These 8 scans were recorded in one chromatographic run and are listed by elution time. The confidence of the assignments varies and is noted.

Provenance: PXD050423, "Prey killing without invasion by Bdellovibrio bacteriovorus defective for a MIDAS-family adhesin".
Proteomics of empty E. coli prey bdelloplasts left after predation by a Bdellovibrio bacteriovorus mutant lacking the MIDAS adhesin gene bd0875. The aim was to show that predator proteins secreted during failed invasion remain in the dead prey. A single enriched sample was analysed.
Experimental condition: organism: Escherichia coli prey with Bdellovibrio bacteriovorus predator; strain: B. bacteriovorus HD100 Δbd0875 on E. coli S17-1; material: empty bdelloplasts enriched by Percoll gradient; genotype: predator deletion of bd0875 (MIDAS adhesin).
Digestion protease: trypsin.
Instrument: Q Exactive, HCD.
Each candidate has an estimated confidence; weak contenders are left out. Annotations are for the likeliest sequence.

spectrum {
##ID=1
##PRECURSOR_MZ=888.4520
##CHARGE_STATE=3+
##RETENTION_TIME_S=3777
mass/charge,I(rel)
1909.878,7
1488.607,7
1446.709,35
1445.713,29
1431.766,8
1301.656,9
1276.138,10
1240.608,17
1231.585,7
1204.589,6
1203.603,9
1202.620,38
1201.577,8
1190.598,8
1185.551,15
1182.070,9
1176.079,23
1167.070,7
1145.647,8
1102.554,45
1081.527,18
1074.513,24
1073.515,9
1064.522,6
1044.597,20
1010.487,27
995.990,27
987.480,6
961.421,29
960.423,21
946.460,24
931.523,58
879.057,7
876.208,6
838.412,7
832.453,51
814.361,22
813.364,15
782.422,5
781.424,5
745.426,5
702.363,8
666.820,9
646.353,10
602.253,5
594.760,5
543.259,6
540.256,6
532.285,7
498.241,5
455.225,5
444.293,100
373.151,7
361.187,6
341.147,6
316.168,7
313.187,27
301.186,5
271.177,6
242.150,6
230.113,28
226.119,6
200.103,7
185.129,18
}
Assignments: none
Likeliest peptide: unidentified

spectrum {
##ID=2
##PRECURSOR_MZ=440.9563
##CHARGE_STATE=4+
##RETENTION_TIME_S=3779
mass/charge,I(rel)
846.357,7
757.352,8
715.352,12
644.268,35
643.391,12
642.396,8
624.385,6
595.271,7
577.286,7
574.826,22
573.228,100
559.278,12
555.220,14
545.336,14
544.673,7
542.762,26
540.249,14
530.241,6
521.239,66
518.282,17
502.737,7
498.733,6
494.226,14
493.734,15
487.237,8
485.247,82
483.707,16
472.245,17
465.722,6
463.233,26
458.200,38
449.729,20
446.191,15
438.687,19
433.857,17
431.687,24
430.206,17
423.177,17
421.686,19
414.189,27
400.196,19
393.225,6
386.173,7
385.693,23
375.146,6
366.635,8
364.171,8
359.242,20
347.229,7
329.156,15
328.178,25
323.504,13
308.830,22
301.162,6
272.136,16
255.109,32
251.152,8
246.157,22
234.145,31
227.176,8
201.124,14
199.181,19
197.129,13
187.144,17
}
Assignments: 234.145 -> y2 | 255.109 -> b2-NH3 | 272.136 -> b2 | 301.162 -> a3 | 329.156 -> b3 | 347.229 -> y3 | 430.206 -> a4 | 446.191 -> y7^2 | 458.200 -> b4 | 493.734 -> y8-H2O^2 | 494.226 -> y8-NH3^2 | 502.737 -> y8^2 | 555.220 -> b5-H2O | 559.278 -> y9^2 | 573.228 -> b5 | 644.268 -> b6 | 757.352 -> b7
Likeliest peptide: DRGEDALIIYDDLSK with a calcium ion in place of two protons (+37.947 Da); the site is not settled - strong, 90%

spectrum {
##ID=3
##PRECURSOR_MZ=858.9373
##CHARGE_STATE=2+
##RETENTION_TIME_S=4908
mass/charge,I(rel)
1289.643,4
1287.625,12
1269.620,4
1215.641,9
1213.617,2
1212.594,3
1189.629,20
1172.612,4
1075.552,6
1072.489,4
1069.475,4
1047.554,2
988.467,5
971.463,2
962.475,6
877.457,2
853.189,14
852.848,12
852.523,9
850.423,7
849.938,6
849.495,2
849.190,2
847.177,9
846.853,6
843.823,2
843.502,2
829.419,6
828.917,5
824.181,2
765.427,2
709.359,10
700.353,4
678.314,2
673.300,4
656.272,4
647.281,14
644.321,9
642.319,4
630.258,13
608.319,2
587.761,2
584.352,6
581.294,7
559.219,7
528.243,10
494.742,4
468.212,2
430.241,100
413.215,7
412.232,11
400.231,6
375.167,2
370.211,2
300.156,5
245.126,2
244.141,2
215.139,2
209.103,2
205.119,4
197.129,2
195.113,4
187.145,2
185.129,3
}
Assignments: none
Likeliest peptide: unidentified

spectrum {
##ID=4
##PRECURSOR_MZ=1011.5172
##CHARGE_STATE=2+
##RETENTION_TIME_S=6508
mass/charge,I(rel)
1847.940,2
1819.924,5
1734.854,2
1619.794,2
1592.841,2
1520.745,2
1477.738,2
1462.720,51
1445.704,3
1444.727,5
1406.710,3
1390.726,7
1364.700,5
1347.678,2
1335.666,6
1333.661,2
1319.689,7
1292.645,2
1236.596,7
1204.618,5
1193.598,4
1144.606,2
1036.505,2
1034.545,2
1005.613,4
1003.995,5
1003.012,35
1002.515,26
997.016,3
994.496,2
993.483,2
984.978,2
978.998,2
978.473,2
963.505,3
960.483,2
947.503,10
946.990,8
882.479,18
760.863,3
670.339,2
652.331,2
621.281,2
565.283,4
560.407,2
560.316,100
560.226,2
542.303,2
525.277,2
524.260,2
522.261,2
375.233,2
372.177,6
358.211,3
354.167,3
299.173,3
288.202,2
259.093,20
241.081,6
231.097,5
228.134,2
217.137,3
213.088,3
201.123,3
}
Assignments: none
Likeliest peptide: none found

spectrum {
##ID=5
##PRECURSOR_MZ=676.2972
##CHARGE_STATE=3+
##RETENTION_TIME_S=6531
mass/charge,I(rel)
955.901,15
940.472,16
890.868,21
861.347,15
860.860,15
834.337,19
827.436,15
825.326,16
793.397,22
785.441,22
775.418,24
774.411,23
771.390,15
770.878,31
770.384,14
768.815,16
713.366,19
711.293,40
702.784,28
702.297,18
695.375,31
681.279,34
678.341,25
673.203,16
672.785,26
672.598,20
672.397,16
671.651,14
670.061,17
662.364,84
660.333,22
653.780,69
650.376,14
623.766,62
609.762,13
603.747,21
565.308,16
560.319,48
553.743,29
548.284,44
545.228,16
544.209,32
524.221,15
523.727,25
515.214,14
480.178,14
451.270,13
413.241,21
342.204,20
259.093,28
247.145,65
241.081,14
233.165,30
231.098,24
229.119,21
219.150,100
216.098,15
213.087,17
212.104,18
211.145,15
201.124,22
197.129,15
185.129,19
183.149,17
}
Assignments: 219.150 -> a2 | 247.145 -> b2 | 451.270 -> y3 | 548.284 -> y4-NH3 | 565.308 -> y4 | 609.762 -> y9-NH3^2 | 653.780 -> y10^2 | 662.364 -> y5 | 702.297 -> y11-H2O^2 | 702.784 -> y11-NH3^2 | 711.293 -> y11^2 | 768.815 -> y12^2 | 793.397 -> y6 | 825.326 -> y13-H2O^2 | 834.337 -> y13^2 | 890.868 -> y14^2 | 940.472 -> y7 | 955.901 -> y15-NH3^2
Likeliest peptide: VFIMDDAEQFMPNYLR with a calcium ion in place of two protons (+37.947 Da); the site is not settled - strong, 90%

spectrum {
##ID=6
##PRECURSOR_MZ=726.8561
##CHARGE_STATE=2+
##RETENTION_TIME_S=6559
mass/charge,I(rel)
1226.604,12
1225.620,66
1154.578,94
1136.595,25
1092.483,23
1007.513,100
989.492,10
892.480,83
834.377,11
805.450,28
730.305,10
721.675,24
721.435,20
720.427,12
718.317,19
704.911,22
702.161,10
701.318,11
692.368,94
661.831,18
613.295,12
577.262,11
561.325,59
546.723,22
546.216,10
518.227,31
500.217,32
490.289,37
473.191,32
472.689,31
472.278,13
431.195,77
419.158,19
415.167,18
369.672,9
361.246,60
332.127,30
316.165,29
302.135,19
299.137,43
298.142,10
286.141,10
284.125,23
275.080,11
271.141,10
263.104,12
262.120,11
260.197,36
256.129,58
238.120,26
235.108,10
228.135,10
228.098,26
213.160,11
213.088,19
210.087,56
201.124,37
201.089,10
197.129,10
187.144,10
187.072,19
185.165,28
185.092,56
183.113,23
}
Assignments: 183.113 -> SI-H2O internal | 201.089 -> AE internal | 201.124 -> SI internal | 210.087 -> b2-H2O | 228.098 -> b2 | 235.108 -> FD-CO internal | 260.197 -> y2 | 263.104 -> FD internal | 271.141 -> a3 | 284.125 -> AET-H2O internal | 299.137 -> b3 | 302.135 -> AET internal | 316.165 -> PAF internal | 332.127 -> MAE internal | 361.246 -> y3 | 431.195 -> PAFD internal | 472.278 -> y4-H2O | 490.289 -> y4 | 518.227 -> PAFDS internal | 561.325 -> y5 | 661.831 -> y12^2 | 692.368 -> y6 | 805.450 -> y7 | 892.480 -> y8 | 989.492 -> y9-H2O | 1007.513 -> y9 | 1092.483 -> b10 | 1154.578 -> y10 | 1225.620 -> y11
Likeliest peptide: [Carbamyl]-SPAFDSIMAETLK - strong, 90%
Modified residues: carbamylation on the N-terminus
Molecular formula: C63H101N15O22S
Matched intensity: 64%

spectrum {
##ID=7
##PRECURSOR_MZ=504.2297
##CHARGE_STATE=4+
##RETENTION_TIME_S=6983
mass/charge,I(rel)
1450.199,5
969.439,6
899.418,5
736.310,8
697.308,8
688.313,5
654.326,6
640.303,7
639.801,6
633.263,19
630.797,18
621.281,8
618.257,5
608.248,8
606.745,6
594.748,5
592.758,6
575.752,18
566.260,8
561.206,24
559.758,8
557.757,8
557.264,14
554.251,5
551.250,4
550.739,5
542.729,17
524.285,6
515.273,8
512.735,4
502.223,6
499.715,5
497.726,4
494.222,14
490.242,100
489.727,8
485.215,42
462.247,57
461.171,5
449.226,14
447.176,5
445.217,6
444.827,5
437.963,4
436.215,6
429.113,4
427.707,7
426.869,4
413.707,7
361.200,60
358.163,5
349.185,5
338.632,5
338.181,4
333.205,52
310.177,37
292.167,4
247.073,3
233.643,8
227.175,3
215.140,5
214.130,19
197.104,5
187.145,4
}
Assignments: 197.104 -> b2-NH3 | 214.130 -> b2 | 227.175 -> LL internal | 247.073 -> MD internal | 292.167 -> y2-H2O | 310.177 -> y2 | 333.205 -> a3 | 358.163 -> LED internal | 361.200 -> b3 | 462.247 -> a4 | 490.242 -> b4 | 554.251 -> y4 | 557.264 -> y9-H2O^2 | 557.757 -> y9-NH3^2 | 561.206 -> b9^2 | 621.281 -> b5 | 630.797 -> y10-H2O^2 | 639.801 -> y10^2 | 640.303 -> y10^2 iso1 | 688.313 -> y11-H2O^2 | 697.308 -> y11^2 | 736.310 -> b6
Likeliest peptide: RGFEMDFAELLLEDYK with a calcium ion in place of two protons (+37.947 Da); the site is not settled - strong, 90%

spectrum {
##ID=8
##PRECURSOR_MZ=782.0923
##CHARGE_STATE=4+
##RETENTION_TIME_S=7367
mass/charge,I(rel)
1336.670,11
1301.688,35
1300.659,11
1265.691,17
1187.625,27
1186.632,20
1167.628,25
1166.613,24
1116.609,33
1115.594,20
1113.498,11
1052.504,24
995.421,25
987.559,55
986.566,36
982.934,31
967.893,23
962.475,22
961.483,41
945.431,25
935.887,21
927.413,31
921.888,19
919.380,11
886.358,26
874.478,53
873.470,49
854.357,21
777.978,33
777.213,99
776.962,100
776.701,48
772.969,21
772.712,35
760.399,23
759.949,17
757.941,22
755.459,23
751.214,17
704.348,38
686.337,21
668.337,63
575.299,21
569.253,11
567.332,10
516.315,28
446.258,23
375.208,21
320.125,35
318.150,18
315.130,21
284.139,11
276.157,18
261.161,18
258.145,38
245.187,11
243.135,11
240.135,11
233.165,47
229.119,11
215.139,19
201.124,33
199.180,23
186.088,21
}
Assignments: 258.145 -> y2-H2O | 276.157 -> y2 | 318.150 -> b3 | 446.258 -> y4 | 575.299 -> y5 | 686.337 -> y6-H2O | 704.348 -> y6 | 886.358 -> b15^2 | 961.483 -> y9 | 967.893 -> b16^2 | 982.934 -> y17^2 | 1336.670 -> y12-H2O
Likeliest peptide: GIM[Oxidation]EGEYDHLPEQAFYMVGSIEEAVEK + a calcium ion in place of two protons (+37.947 Da) (site open) - weak, 40%